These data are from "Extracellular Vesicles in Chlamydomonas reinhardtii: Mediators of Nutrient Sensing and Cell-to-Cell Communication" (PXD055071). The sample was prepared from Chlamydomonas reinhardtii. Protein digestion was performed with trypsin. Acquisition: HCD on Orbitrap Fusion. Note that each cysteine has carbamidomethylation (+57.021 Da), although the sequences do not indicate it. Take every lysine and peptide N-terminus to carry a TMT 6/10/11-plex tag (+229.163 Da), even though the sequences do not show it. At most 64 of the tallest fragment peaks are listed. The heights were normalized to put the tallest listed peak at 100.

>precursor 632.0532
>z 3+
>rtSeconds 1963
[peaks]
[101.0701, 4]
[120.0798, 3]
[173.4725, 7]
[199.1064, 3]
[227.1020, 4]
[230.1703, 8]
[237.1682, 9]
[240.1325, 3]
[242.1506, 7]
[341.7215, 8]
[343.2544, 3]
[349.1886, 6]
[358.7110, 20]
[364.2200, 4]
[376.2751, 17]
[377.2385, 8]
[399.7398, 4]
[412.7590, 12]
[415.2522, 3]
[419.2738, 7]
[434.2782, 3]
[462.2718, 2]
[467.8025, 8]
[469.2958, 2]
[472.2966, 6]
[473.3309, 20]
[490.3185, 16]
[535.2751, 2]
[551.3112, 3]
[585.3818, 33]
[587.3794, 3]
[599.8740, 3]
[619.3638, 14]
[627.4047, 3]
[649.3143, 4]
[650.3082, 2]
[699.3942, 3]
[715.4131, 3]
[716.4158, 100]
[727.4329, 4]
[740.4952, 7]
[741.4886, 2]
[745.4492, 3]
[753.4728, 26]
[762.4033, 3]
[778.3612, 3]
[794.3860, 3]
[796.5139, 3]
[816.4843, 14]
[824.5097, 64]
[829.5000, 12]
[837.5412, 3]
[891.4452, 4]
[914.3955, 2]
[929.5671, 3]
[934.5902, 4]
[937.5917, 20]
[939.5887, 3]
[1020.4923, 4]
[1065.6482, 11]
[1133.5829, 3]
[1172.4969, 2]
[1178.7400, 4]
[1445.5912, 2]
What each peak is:
| m/z | ion |
|---|---|
| 376.2751 | y1 |
| 490.3185 | y2 |
| 619.3638 | y3 |
| 716.4158 | y4 |
| 358.7110 | y4 2+ |
| 829.5000 | y5 |
| 415.2522 | y5 2+ |
| 472.2966 | b2 |
| 585.3818 | b3 |
| 753.4728 | b5 |
| 824.5097 | b6 |
| 937.5917 | b7 |
| 1065.6482 | b8 |
| 1178.7400 | b9 |
| 699.3942 | y4-NH3 |
| 796.5139 | a6 |
| 199.1064 | int PE-CO |
| 227.1020 | int PE |
| 240.1325 | int PAA |
| 242.1506 | int LQ |
| 101.0701 | imm Q |
| 230.1703 | tag ion |
Proposed peptides: {"ELLPAALQLPENK": "very strong, 98%"}
Chemical formula: C81[13C]8H150N18[15N]2O24 | Calculated mass: 1893.1341 Da | Precursor error: +1.9 ppm | Explained intensity: 66% | Cleavages seen: 10 of 12 | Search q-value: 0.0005 | Taxon: Chlamydomonas reinhardtii | Precursor neutral mass: 1893.138 Da